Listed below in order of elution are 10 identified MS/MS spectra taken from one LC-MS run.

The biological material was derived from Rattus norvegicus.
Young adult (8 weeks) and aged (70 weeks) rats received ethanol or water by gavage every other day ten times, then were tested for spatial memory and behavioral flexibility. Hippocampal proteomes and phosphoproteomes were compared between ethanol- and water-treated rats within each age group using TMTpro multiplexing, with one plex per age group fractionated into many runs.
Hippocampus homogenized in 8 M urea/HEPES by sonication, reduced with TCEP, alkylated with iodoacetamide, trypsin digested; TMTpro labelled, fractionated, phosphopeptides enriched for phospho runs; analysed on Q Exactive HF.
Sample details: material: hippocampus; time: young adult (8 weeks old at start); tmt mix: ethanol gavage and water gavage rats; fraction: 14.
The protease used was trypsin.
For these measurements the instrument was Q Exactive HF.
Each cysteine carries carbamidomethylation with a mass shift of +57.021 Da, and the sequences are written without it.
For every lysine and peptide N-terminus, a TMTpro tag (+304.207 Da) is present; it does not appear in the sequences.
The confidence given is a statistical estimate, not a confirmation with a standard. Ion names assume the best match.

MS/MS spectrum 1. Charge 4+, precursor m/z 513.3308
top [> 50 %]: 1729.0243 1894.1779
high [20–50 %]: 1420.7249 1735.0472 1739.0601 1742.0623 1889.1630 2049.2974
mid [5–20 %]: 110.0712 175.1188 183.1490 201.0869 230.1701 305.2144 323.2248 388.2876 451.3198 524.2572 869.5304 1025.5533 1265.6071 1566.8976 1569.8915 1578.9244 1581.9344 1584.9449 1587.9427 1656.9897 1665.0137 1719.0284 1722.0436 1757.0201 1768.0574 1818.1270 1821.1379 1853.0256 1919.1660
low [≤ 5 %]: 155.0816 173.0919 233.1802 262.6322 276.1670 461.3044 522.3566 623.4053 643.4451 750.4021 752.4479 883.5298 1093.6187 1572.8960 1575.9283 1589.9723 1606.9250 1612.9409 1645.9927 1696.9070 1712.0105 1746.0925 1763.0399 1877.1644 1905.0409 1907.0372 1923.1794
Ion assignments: 305.21 intact tag; 451.32 y1; 522.36 y2; 623.41 y3; 752.45 y4
Candidates, best first:
  KKEETAK 90%
Calculated monoisotopic mass: 2049.2940 Da
Explained intensity: 4%
Stretches of unproven order: K1-E3

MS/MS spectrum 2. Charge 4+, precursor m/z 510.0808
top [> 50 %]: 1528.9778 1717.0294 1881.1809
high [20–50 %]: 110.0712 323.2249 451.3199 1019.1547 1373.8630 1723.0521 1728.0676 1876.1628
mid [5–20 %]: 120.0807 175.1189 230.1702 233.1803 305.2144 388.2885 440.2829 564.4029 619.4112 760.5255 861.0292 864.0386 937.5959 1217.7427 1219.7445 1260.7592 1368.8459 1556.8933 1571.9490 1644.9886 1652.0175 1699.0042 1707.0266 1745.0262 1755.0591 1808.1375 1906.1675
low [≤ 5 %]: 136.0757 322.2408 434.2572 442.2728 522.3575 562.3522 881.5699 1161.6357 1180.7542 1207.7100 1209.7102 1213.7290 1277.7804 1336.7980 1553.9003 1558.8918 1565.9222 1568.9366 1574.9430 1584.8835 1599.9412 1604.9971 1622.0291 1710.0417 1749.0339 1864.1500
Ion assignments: 305.21 intact tag; 434.26 b1; 451.32 y1; 564.40 y2; 760.53 y4; 937.60 b3; 1019.15 parent 2+; 1260.76 b6-NH3; 1277.78 b6
Candidates, best first:
  EKAPSRPVLK 90%
Calculated monoisotopic mass: 2036.2928 Da
Explained intensity: 12%
Stretches of unproven order: K2-A3, P4-R6, P7-V8

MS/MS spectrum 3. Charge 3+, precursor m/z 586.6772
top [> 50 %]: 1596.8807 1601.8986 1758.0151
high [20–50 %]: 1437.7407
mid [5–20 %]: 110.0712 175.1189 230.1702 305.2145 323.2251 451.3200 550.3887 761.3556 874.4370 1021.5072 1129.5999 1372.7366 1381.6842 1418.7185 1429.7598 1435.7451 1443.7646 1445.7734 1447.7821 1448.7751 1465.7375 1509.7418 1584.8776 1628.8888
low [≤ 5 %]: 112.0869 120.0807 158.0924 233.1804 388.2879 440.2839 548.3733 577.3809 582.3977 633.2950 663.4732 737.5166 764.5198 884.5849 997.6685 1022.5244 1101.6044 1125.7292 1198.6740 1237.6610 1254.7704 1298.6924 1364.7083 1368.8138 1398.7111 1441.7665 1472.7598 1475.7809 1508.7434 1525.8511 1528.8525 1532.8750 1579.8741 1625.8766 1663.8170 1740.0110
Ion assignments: 112.09 immonium R-NH3; 120.08 immonium F; 158.09 y1-NH3; 175.12 y1; 305.21 intact tag; 633.30 y6; 737.52 b1; 761.36 y7; 874.44 y8; 884.58 b2; 997.67 b3; 1021.51 y9; 1125.73 b4; 1254.77 b5; 1368.81 b6; 1758.02 parent
Candidates, best first:
  KFLQENASGR 90%
Calculated monoisotopic mass: 1757.0081 Da
Explained intensity: 21%
Stretches of unproven order: A7-G9

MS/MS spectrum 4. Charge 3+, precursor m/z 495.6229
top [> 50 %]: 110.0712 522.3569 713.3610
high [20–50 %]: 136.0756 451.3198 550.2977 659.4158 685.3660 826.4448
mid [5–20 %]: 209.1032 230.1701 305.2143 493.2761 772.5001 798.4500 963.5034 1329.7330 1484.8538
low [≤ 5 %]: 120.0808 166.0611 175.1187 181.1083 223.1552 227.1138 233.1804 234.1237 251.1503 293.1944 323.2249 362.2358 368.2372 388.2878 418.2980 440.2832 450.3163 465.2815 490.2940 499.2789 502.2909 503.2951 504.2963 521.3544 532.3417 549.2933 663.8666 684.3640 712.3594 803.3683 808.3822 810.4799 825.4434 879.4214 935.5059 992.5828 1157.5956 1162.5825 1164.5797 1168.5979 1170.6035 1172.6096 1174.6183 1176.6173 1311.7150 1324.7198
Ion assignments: 110.07 immonium H; 136.08 immonium Y; 181.11 int. HA-CO; 209.10 int. HA; 223.16 int. LH-CO; 251.15 int. LH; 305.21 intact tag; 362.24 b1; 451.32 y1; 465.28 a2; 493.28 b2; 522.36 y2; 550.30 b3; 659.42 y3; 685.37 a4; 713.36 b4; 772.50 y4; 798.45 a5; 826.44 b5; 935.51 a6; 963.50 b6; 992.58 y6; 1484.85 parent
Candidates, best first:
  GMGYLHAK 99%
Calculated monoisotopic mass: 1483.8467 Da
Explained intensity: 83%
Stretches of unproven order: none

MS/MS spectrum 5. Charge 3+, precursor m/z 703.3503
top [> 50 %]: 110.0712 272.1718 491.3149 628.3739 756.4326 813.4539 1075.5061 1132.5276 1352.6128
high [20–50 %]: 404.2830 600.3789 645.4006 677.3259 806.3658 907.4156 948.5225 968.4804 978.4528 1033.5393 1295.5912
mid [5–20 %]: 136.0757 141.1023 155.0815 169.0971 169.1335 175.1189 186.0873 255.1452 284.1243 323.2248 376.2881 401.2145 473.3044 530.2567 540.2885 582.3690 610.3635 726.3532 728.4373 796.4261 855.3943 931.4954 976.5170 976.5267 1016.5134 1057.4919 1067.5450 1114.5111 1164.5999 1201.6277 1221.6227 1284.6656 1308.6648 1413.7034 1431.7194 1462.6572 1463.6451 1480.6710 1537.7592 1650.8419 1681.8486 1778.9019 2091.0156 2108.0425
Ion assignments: 110.07 immonium H; 136.08 immonium Y; 141.10 int. PA-CO; 155.08 int. GP; 169.10 int. PA; 175.12 y1; 186.09 int. QG; 255.15 y2-NH3; 272.17 y2; 376.29 a1; 401.21 y3; 404.28 b1; 473.30 b2-H2O; 491.31 b2; 530.26 y4; 600.38 a3; 610.36 b3-H2O; 628.37 b3; 677.33 y5; 728.44 a4; 756.43 b4; 796.43 b5-NH3; 806.37 y6; 813.45 b5; 907.42 y7; 948.52 a6; 976.52 b6; 978.45 y8; 1016.51 b7-NH3; 1033.54 b7; 1057.49 y9-H2O; 1075.51 y9; 1114.51 y10-H2O; 1132.53 y10; 1201.63 b9; 1284.67 b10-H2O; 1295.59 y11; 1352.61 y12; 1413.70 b11-H2O; 1431.72 b11; 1462.66 y13-H2O; 1463.65 y13-NH3; 1480.67 y13; 2108.04 parent
Candidates, best first:
  VSHQGYGPATEFEEPR 99%
Calculated monoisotopic mass: 2107.0295 Da
Explained intensity: 83%
Source protein: Alpha-2-macroglobulin receptor-associated protein (Lrpap1, Q99068)
Taxon: Rattus norvegicus
Stretches of unproven order: none

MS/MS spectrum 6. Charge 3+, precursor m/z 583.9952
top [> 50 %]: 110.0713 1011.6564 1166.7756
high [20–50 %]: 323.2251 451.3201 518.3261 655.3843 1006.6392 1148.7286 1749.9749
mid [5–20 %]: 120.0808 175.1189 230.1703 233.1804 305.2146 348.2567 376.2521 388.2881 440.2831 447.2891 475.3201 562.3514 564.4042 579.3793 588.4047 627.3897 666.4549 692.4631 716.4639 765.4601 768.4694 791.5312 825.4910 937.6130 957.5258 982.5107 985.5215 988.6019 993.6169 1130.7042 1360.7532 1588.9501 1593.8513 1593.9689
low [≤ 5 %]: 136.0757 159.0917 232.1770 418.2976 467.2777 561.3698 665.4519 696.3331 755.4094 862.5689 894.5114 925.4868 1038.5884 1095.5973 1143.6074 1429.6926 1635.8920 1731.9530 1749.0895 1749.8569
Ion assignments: 110.07 immonium H; 159.09 immonium W; 305.21 intact tag; 348.26 a1; 376.25 b1; 447.29 b2; 451.32 y1; 518.33 b3; 561.37 y2-H2O; 562.35 y2-NH3; 579.38 y2; 627.39 a4; 655.38 b4; 765.46 y3; 768.47 b5; 825.49 b6; 925.49 y4; 957.53 a7; 982.51 y5; 985.52 b7; 1095.60 y6; 1749.97 parent
Candidates, best first:
  AAAHLGCWQK 99%
Calculated monoisotopic mass: 1748.9641 Da
Explained intensity: 41%
Source protein: Transmembrane protein 39B (Tmem39b, Q66H44)
Taxon: Rattus norvegicus
Stretches of unproven order: none

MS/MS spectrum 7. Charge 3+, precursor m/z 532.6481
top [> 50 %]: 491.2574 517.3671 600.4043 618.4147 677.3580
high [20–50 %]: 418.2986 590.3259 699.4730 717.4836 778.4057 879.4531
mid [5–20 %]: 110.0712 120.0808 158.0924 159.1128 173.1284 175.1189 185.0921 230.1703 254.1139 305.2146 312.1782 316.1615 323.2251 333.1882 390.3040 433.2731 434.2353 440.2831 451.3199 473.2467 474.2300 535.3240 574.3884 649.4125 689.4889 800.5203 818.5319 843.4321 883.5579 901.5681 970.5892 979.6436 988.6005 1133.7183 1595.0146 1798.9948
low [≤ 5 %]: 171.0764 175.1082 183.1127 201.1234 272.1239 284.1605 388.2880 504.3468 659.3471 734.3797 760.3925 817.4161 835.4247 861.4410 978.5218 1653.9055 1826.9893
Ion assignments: 158.09 y1-NH3; 173.13 int. VT-CO; 175.12 y1; 183.11 int. VT-H2O; 201.12 int. VT; 305.21 intact tag; 316.16 y3-NH3; 333.19 y3; 390.30 a1; 418.30 b1; 434.24 y4; 473.25 y5-H2O; 474.23 y5-NH3; 491.26 y5; 517.37 b2; 590.33 y6; 600.40 b3-H2O; 618.41 b3; 659.35 y7-H2O; 677.36 y7; 689.49 a4; 699.47 b4-H2O; 717.48 b4; 760.39 y8-H2O; 778.41 y8; 800.52 b5-H2O; 818.53 b5; 861.44 y9-H2O; 879.45 y9; 901.57 b6-H2O; 978.52 y10; 988.60 b7-H2O
Candidates, best first:
  LVTVTTSVGTGTR 99%
Calculated monoisotopic mass: 1594.9215 Da
Explained intensity: 76%
Source protein: Tuberin (Tsc2, P49816)
Taxon: Rattus norvegicus
Stretches of unproven order: G11-T12

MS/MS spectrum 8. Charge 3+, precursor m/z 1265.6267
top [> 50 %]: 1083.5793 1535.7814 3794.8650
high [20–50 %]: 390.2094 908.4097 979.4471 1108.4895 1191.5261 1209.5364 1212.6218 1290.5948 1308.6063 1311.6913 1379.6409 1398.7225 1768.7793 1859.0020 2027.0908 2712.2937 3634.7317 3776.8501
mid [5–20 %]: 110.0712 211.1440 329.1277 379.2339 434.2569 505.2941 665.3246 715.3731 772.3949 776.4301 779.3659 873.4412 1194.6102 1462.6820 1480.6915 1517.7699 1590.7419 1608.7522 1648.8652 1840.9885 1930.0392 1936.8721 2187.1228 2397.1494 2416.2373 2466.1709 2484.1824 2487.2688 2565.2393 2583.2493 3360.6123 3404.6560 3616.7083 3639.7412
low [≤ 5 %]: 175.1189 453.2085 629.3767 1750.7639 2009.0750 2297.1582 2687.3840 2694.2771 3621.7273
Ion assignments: 110.07 immonium H; 175.12 y1; 211.14 int. PL; 329.13 int. CPA; 379.23 int. PAPL; 390.21 y4; 434.26 b1; 453.21 int. HSVE; 505.29 b2; 629.38 int. PAPLIH; 665.32 b3; 715.37 y7; 772.39 y8; 779.37 b4; 873.44 y9; 908.41 b5; 979.45 b6; 1083.58 y11; 1108.49 b7; 1191.53 b8-H2O; 1194.61 y12-H2O; 1209.54 b8; 1212.62 y12; 1290.59 b9-H2O; 1308.61 b9; 1311.69 y13; 1379.64 b10; 1398.72 y14; 1462.68 b11-H2O; 1480.69 b11; 1517.77 y15-H2O; 1535.78 y15; 1590.74 b12-H2O; 1608.75 b12; 1648.87 y16; 1750.76 b13-H2O; 1768.78 b13; 1840.99 y18-H2O; 1859.00 y18; 1930.04 y19; 1936.87 b15; 2009.08 y20-H2O; 2027.09 y20; 2187.12 y21; 2297.16 y22-H2O; 2397.15 b19; 2416.24 y23; 2466.17 b20-H2O; 2484.18 b20; 2487.27 y24; 2565.24 b21-H2O; 2583.25 b21; 2687.38 y26; 2694.28 b22-H2O; 2712.29 b22; 3794.87 parent
Candidates, best first:
  EACNEAETVATQCPAPLIHSVEPLTGPIDGGTR 99%
Calculated monoisotopic mass: 3793.8576 Da
Explained intensity: 92%
Stretches of unproven order: P16-L17, P23-L24, P27-D29, G30-T32

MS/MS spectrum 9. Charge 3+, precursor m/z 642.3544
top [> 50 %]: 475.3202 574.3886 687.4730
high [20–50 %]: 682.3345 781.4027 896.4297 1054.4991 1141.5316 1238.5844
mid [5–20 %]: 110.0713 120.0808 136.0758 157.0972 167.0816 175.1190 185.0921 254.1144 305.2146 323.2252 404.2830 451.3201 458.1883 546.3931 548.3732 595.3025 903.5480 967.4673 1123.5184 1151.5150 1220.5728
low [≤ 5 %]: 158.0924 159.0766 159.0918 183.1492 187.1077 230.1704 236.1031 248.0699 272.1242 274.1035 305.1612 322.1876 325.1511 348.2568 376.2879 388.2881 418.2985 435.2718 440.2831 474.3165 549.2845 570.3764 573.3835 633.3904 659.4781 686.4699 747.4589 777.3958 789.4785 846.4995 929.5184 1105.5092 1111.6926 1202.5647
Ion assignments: 120.08 immonium F; 157.10 int. PS-CO; 158.09 y1-NH3; 159.08 int. SA; 167.08 int. PS-H2O; 175.12 y1; 185.09 int. PS; 187.11 int. VS; 248.07 int. SC; 254.11 int. PSS-H2O; 272.12 int. PSS; 274.10 int. SAD; 305.16 y2-NH3; 305.21 intact tag; 322.19 y2; 376.29 a1; 404.28 b1; 435.27 y3; 458.19 int. PSSAD; 475.32 b2; 546.39 a3; 574.39 b3; 595.30 y4; 659.48 a4; 682.33 y5; 687.47 b4; 781.40 y6; 896.43 y7; 967.47 y8; 1054.50 y9; 1123.52 y10-H2O; 1141.53 y10; 1220.57 y11-H2O; 1238.58 y11
Candidates, best first:
  VAVLPSSADVSCLFR 99%
Calculated monoisotopic mass: 1924.0413 Da
Explained intensity: 82%
Source protein: WW and C2 domain containing 2 (Wwc2, D4AEJ5)
Taxon: Rattus norvegicus
Stretches of unproven order: none

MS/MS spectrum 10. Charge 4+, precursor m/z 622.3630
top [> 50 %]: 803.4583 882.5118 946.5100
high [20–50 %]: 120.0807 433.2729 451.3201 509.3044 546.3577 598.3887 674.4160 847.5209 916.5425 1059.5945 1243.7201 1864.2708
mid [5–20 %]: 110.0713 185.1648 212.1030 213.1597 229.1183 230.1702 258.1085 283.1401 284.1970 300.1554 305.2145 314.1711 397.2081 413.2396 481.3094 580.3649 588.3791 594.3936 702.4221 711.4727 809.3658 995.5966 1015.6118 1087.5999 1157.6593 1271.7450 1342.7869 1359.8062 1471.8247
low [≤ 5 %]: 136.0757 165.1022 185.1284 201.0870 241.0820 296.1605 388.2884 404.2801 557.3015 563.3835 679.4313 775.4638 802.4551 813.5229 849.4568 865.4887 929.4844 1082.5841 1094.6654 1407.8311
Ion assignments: 110.07 immonium H; 185.13 int. AI; 185.16 int. LV-CO; 201.09 int. EA; 213.16 int. LV; 229.12 int. VE; 258.11 int. QE; 284.20 int. AIV; 296.16 int. EAI-H2O; 300.16 int. VEA; 305.21 intact tag; 314.17 int. EAI; 413.24 int. LVEA; 433.27 b1; 451.32 y1; 546.36 b2; 588.38 y2; 674.42 b3; 702.42 y3; 775.46 a4; 803.46 b4; 849.46 y4; 882.51 y5-CH4SO; 916.54 b5; 929.48 y5-NH3; 946.51 y5; 995.60 y6-CH4SO; 1015.61 b6; 1059.59 y6; 1094.67 y7-CH4SO; 1243.72 parent 2+; 1271.75 y8; 1342.79 y9; 1407.83 y10-CH4SO; 1471.82 y10
Candidates, best first:
  QIQELVEAIVLPM[Oxidation]NHK 99%
Calculated monoisotopic mass: 2485.4224 Da
Explained intensity: 70%
Source protein: 26S proteasome regulatory subunit 6A (Psmc3, Q63569)
Taxon: Rattus norvegicus
Stretches of unproven order: I9-V10